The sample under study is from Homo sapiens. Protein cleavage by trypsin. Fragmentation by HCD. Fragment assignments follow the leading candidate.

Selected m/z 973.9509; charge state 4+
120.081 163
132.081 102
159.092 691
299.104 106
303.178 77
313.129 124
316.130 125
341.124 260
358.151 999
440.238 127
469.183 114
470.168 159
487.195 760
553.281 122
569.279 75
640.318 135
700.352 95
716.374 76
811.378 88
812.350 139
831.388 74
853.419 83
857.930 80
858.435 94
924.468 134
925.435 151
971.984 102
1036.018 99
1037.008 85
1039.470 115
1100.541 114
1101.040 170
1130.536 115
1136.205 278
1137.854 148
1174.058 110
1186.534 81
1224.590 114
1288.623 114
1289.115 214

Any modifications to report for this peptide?
Modified: yes (oxidation on M15).

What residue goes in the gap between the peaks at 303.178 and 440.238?
Observed difference: 137.060. Matching residue: histidine (H). Residue mass: 137.059.

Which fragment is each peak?
y2 at 303.178 | y3 at 440.238 | y4 at 569.279 | y5 at 640.318 | y8 at 924.468 | y15²⁺ at 857.930 | y17²⁺ at 971.984 | y18²⁺ at 1036.018 | y19²⁺ at 1100.541 | y20²⁺ at 1174.058 | y21²⁺ at 1224.590 | y23²⁺ at 1288.623 | y30³⁺ at 1136.205 | b3 at 358.151 | b4 at 487.195 | b7 at 812.350 | b8 at 925.435 | b9 at 1039.470 | b10 at 1186.534 | b3-NH3 at 341.124 | b4-H2O at 469.183 | b4-NH3 at 470.168 | internal WE at 316.130 | internal PPMLN at 553.281 | internal PPMLNF at 700.352 | imm. F at 120.081 | imm. W at 159.092 | y15²⁺ M+1 at 858.435 | y19²⁺ M+1 at 1101.040 | y23²⁺ M+1 at 1289.115

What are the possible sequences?
  NGWEPPMLNFMGATM[Oxidation]EQDLYQLAESVANVAEHQR: good, 95%

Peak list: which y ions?
y2, y3, y4, y5, y8, y15, y17, y18, y19, y20, y21, y23 and y30.